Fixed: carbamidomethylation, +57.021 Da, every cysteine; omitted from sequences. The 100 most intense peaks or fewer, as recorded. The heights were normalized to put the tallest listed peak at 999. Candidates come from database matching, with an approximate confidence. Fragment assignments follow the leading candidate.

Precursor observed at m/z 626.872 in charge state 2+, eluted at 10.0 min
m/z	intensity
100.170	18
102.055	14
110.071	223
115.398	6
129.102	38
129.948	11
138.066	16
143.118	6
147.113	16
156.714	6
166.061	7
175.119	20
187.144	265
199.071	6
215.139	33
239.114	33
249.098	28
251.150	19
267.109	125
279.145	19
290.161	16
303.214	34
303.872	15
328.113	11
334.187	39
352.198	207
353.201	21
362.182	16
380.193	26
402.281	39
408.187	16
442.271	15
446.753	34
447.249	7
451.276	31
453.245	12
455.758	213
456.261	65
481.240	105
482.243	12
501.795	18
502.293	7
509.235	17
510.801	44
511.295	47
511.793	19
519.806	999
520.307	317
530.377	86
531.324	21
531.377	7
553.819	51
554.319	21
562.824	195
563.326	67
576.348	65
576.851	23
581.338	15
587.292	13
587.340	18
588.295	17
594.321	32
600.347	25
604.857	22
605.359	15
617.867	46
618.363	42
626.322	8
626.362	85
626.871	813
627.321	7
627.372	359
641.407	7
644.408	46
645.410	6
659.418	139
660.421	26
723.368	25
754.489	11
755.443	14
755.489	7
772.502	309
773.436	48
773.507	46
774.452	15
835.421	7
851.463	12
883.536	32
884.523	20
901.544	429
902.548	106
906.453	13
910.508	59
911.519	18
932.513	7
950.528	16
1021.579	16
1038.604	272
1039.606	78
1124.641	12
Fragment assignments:
- 147.113: y1 +K
- 303.214: y2 +R
- 402.281: y3 +V
- 530.377: y4 +K
- 659.418: y5 +E
- 772.502: y6 +L
- 901.544: y7 +E
- 451.276: y7²⁺
- 1038.604: y8 +H
- 519.806: y8²⁺
- 576.348: y9²⁺ +I
- 215.139: b2 +TI
- 352.198: b3 +H
- 481.240: b4 +E
- 594.321: b5 +L
- 723.368: b6 +E
- 851.463: b7 +K
- 950.528: b8 +V
- 553.819: b9²⁺ +R
- 129.102: y1-H2O
- 641.407: y5-H2O
- 754.489: y6-H2O
- 883.536: y7-H2O
- 884.523: y7-NH3
- 442.271: y7-H2O²⁺
- 1021.579: y8-NH3
- 510.801: y8-H2O²⁺
- 511.295: y8-NH3²⁺
- 334.187: b3-H2O
- 932.513: b8-H2O
- 187.144: a2
- 453.245: a4
- 617.867: precursor-H2O²⁺
- 626.871: precursor²⁺
- 239.114: int(HE-CO)
- 249.098: int(HE-H2O)
- 251.150: int(IH)
- 267.109: int(HE)
- 362.182: int(IHE-H2O)
- 380.193: int(IHE)
- 509.235: int(HELE)
- 102.055: immonium E
- 110.071: immonium H
- 353.201: b3 M+1
- 482.243: b4 M+1
- 511.793: y8-NH3²⁺ M+1
- 520.307: y8²⁺ M+1
- 531.377: y4 M+1
- 554.319: b9²⁺ M+1
- 576.851: y9²⁺ M+1
- 618.363: precursor-H2O²⁺ M+1
- 627.372: precursor²⁺ M+1
- 660.421: y5 M+1
- 755.489: y6-H2O M+1
- 773.507: y6 M+1
- 902.548: y7 M+1
- 1039.606: y8 M+1
Proposed peptides:
1. TIHELEKVRK, 0.99
Calculated mass: 1251.7299 Da | Share of listed intensity explained: 82% | Taxon: Homo sapiens | Precursor neutral mass: 1251.729 Da | Residues the ladder does not order: none

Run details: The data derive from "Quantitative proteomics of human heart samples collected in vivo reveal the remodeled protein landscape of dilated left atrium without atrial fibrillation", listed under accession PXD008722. Organism(s): Homo sapiens. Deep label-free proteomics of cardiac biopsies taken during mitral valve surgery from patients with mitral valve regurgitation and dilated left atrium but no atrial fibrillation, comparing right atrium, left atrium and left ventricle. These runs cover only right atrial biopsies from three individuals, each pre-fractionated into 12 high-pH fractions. Recorded for this sample: material: right atrium biopsy; clinical group: mitral valve regurgitation; fraction: 6. enzyme=trypsin. Spectra were recorded on Q Exactive using HCD fragmentation.